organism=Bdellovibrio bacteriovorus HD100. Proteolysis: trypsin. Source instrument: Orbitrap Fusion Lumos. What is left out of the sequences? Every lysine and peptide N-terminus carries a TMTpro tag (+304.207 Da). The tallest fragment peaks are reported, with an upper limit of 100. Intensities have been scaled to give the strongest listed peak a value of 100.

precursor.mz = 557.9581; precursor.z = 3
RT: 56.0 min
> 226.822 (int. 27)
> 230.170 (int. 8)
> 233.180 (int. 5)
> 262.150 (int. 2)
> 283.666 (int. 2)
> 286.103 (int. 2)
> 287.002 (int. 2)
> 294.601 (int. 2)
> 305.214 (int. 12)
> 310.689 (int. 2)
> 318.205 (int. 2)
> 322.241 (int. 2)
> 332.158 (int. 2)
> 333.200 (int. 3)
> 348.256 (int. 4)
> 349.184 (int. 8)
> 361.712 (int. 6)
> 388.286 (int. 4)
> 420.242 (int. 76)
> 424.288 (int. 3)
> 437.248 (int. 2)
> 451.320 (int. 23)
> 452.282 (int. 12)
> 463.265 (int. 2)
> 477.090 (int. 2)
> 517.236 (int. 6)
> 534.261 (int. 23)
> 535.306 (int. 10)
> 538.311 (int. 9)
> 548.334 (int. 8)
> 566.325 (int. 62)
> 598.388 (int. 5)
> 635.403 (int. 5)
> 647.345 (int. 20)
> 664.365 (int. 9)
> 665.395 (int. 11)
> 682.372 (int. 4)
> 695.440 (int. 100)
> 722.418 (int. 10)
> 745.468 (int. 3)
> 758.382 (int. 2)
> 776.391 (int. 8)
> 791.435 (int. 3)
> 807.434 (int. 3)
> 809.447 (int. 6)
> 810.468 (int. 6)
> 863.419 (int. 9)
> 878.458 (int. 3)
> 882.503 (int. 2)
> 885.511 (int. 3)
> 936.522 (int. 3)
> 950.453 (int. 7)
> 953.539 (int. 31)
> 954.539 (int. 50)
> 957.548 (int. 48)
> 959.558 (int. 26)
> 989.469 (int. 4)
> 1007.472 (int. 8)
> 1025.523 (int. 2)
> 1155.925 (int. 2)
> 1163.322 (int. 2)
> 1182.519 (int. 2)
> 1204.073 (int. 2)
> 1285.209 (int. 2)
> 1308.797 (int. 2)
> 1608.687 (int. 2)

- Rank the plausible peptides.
  FNVGSSELNASSR (high)

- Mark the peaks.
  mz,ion
262.150,y2
305.214,intact tag
332.158,y3-NH3
349.184,y3
424.288,a1
452.282,b1
517.236,y5-NH3
534.261,y5
566.325,b2
647.345,y6
665.395,b3
722.418,b4
758.382,y7-H2O
776.391,y7
791.435,b5-H2O
809.447,b5
863.419,y8
878.458,b6-H2O
950.453,y9
989.469,y10-H2O
1007.472,y10
1025.523,b7